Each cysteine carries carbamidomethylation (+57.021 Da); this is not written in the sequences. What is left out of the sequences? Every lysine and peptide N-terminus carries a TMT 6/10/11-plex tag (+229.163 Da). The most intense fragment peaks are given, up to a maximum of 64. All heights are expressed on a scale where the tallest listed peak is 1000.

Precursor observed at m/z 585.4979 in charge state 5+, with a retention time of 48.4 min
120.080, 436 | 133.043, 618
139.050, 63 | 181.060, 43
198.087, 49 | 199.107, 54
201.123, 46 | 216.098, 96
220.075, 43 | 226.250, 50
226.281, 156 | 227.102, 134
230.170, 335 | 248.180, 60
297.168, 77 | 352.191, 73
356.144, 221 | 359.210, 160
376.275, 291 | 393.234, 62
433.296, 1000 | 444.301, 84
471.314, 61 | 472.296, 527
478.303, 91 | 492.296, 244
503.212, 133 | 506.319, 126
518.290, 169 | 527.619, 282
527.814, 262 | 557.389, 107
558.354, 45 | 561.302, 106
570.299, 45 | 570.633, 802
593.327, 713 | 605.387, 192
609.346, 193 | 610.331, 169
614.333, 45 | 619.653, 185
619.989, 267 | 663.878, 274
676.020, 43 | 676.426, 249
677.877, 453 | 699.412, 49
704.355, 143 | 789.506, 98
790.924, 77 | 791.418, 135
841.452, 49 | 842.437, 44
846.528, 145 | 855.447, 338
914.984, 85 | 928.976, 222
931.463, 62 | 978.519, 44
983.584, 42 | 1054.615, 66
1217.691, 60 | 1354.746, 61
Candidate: YLVALGHAYHPEEFVCSQCGK
Est. probability: 99%
Other contenders: nothing close
Theoretical neutral mass: 2922.4563 Da
Error: -1.1 ppm
Bonds covered: 17 of 20
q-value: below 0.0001
Source protein: PDZ and LIM domain protein 7 (PDLIM7, Q9NR12)
Position in protein: 293-313
Taxon: Homo sapiens
Measured neutral mass: 2922.453 Da
Marked peaks: y2 at 433.296, b13+++ at 570.633, y3 at 593.327, immonium C(cam) at 133.043, b10++ at 677.877, immonium F at 120.080, b13++ at 855.447, cleaved tag at 230.170, y1 at 376.275, b12+++ at 527.619, b14+++ iso1 at 619.989, b8++ at 527.814, b4 at 676.426, b7++ at 492.296, b14++ at 928.976, internal-PEE at 356.144, b9++ at 609.346, b3 at 605.387, b14+++ at 619.653, b6 at 846.528, y4-NH3 at 704.355, internal-PE at 227.102, internal-PEEF at 503.212, b2 at 506.319, b5 at 789.506, internal-SQ at 216.098, y3++ at 297.168, b12++ at 790.924, b8 at 1054.615, b1 at 393.234, b10 at 1354.746, b9 at 1217.691, internal-PE-CO at 199.107, internal-SQ-H2O at 198.087, b15++ at 978.519, b7 at 983.584

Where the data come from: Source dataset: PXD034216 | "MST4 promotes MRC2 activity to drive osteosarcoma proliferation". This sample is of Homo sapiens origin. For digestion, trypsin was used. Peptides were fragmented with HCD and the spectra were recorded on Orbitrap Fusion.